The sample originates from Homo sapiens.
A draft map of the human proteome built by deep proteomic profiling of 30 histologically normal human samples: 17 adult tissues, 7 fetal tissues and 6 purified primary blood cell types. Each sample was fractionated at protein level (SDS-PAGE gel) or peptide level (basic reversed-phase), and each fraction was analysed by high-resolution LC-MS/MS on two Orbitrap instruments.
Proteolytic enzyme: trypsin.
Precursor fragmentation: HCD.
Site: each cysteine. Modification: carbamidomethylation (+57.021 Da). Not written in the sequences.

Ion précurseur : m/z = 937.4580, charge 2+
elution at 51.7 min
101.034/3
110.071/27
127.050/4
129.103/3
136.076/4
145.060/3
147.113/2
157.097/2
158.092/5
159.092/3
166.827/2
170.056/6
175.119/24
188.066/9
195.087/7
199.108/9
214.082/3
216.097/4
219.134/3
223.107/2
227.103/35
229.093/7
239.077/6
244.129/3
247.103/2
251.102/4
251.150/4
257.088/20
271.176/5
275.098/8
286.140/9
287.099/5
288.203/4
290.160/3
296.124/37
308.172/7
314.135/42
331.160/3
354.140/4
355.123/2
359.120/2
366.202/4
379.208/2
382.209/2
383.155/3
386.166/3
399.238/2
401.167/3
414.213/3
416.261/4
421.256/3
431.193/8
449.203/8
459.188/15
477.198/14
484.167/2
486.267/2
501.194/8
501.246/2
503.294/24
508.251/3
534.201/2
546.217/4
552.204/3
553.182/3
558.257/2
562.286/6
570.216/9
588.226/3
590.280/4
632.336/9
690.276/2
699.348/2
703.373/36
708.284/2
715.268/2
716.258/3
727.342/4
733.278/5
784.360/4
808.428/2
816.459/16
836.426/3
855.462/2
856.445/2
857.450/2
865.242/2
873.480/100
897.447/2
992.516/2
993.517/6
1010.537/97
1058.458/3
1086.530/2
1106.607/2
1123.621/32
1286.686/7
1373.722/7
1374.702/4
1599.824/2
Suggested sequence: (+43.01)-GSSPESYIHGIAESQLR (0.99)
Modifications: carbamylation on the N-terminus
Chemical formula: C79H124N24O29
Calculated mass: 1872.8966 Da
Explained intensity: 80%
Backbone bonds with an ion: 15 of 16
From protein: Dedicator of cytokinesis protein 11 (DOCK11, Q5JSL3)
Position in protein: 443-459
Protein's organism: Homo sapiens
Order not shown by the fragments: P4-E5
Interpreted peaks:
  175.119 y1
  288.203 y2
  416.261 y3
  503.294 y4
  632.336 y5
  703.373 y6
  816.459 y7
  873.480 y8
  1010.537 y9
  1123.621 y10
  1286.686 y11
  1373.722 y12
  1599.824 y14
  101.034 b1
  188.066 b2
  275.098 b3
  501.194 b5
  588.226 b6
  1058.458 b10
  158.092 y1-17
  271.176 y2-17
  399.238 y3-17
  486.267 y4-17
  855.462 y8-18
  856.445 y8-17
  993.517 y9-17
  170.056 b2-18
  257.088 b3-18
  354.140 b4-18
  570.216 b6-18
  733.278 b7-18
  247.103 a3
  195.087 int(HG)
  199.108 int(PE-28)
  216.097 int(SQ)
  223.107 int(SY-28)
  227.103 int(PE)
  251.102 int(SY)
  251.150 int(IH)
  296.124 int(SPE-18)
  308.172 int(IHG)
  314.135 int(SPE)
  379.208 int(HGIA)
  401.167 int(SSPE)
  414.213 int(YIH)
  421.256 int(IHGI)
  477.198 int(PESY)
  501.246 int(SYIH)
  590.280 int(PESYI)
  727.342 int(PESYIH)
  110.071 immonium H
  136.076 immonium Y
  857.450 y8-17 13C